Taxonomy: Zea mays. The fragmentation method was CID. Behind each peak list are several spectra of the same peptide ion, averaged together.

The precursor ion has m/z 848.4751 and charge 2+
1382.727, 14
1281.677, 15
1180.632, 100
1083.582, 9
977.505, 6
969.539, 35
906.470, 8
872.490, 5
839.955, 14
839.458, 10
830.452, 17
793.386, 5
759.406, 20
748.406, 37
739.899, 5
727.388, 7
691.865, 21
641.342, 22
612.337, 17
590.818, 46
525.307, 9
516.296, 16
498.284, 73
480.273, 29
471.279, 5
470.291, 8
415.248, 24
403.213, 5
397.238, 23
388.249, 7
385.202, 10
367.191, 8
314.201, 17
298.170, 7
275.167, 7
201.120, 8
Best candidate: SIITTPNPIFSHLAGK
How sure: 99%
PTMs: none
Elemental formula: C78H126N20O22
Bond coverage: 12 of 15
Ion assignments: 201.120 (b2) | 275.167 (y3) | 314.201 (b3) | 388.249 (y4) | 397.238 (b4-H2O) | 415.248 (b4) | 498.284 (b5-H2O) | 516.296 (b5) | 525.307 (y5) | 590.818 (y11++) | 612.337 (y6) | 641.342 (y12++) | 691.865 (y13++) | 727.388 (b7) | 739.899 (y14-NH3++) | 748.406 (y14++) | 759.406 (y7) | 839.458 (prec-H2O++) | 839.955 (prec-NH3++) | 872.490 (y8) | 969.539 (y9) | 1083.582 (y10) | 1180.632 (y11) | 1281.677 (y12) | 1382.727 (y13)